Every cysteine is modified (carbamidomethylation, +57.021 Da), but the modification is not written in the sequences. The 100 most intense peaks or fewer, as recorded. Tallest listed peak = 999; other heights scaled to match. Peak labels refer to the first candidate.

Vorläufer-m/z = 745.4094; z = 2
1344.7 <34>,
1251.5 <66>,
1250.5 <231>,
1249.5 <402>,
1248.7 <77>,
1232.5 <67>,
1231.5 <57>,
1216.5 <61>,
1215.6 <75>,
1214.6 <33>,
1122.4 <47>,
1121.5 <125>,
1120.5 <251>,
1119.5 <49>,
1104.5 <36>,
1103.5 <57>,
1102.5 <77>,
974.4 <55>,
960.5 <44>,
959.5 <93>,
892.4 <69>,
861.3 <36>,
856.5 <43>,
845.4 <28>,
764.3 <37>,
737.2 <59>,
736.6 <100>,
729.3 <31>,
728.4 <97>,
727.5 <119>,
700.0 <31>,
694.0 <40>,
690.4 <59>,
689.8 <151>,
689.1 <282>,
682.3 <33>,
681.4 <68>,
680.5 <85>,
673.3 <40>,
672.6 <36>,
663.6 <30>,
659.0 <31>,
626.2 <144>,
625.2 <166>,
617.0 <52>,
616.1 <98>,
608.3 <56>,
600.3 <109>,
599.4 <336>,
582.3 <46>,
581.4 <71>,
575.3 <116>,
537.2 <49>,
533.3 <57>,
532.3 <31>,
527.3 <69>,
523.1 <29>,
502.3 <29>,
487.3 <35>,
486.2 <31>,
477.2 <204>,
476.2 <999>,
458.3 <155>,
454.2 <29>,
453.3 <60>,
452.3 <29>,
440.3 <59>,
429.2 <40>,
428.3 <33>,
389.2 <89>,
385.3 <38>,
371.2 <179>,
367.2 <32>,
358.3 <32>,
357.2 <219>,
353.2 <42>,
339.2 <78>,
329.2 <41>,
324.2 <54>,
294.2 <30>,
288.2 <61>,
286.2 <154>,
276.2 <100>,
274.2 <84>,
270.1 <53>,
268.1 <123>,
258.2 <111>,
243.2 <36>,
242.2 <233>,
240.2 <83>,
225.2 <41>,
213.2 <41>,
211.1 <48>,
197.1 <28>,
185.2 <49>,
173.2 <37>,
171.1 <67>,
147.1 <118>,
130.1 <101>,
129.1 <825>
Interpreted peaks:
y2	276.2
y10	1119.5
b2	258.2
b3	371.2
b4	486.2
b5	599.4
y4-H2O	476.2
y12-NH3	1344.7
b2-H2O	240.2
b3-H2O	353.2
b5-H2O	581.4
a4	458.3
a6	727.5
precursor-H2O^2	736.6
y4-H2O iso1	477.2
b5 iso1	600.3
Proposed sequence: QELDLRIGAAFTR
Estimated confidence: 95%
Other contenders: none close
Modifications: none
Elemental formula: C65H108N20O20
Precursor mass error: -0.4 ppm
Matched intensity: 28%
Cleavages seen: 5 of 12
Organism: Homo sapiens
Order not fixed by the main ion series: Q1-E2, R6-F11, T12-R13

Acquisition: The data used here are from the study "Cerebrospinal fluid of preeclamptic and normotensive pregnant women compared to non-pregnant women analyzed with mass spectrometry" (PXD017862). Taxon: Homo sapiens. The sample: material: cerebrospinal fluid; clinical group: preeclampsia. Proteins were subjected to digestion with trypsin. For these measurements the instrument was Orbitrap Fusion Lumos. Fragments were measured at unit resolution, so match them within 0.5 m/z.